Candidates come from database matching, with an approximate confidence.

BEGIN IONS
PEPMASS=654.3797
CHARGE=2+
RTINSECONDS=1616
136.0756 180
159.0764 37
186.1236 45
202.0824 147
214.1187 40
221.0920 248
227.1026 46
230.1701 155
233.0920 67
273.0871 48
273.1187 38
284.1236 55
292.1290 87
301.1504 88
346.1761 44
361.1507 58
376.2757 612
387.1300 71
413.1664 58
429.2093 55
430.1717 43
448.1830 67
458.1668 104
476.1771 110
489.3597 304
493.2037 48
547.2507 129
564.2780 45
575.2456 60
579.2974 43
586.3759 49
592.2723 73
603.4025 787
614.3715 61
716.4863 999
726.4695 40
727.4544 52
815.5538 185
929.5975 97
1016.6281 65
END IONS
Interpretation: YGASNVINIK(+229.16) (confidence 99%)
Elemental formula: C56[13C]4H99N14[15N]O17
Theoretical neutral mass: 1306.7448 Da
Precursor mass error: +0.0 ppm
Intensity explained: 82%
Bond coverage: 8 of 9
Measured neutral mass: 1306.745 Da
Order not fixed by the main ion series: Y1-G2
Peaks accounted for:
imm. Y 136.0756
AS internal 159.0764
NV-CO internal 186.1236
SN internal 202.0824
NV internal 214.1187
b2 221.0920
intact tag 230.1701
ASN internal 273.1187
b3 292.1290
SNV internal 301.1504
b4-H2O 361.1507
y1 376.2757
b5-NH3 476.1771
y2 489.3597
b5 493.2037
a6 564.2780
b6-NH3 575.2456
y3-NH3 586.3759
b6 592.2723
y3 603.4025
y4 716.4863
y5 815.5538
y6 929.5975
y7 1016.6281

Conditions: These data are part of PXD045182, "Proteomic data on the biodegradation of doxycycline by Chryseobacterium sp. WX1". Organism: Chryseobacterium sp. P567. Conditions of this sample: strain: WX1; material: cells; time: 24 h; medium: doxycycline degradation medium. The digesting enzyme was trypsin. Instrument and fragmentation method: Orbitrap Exploris 480, HCD.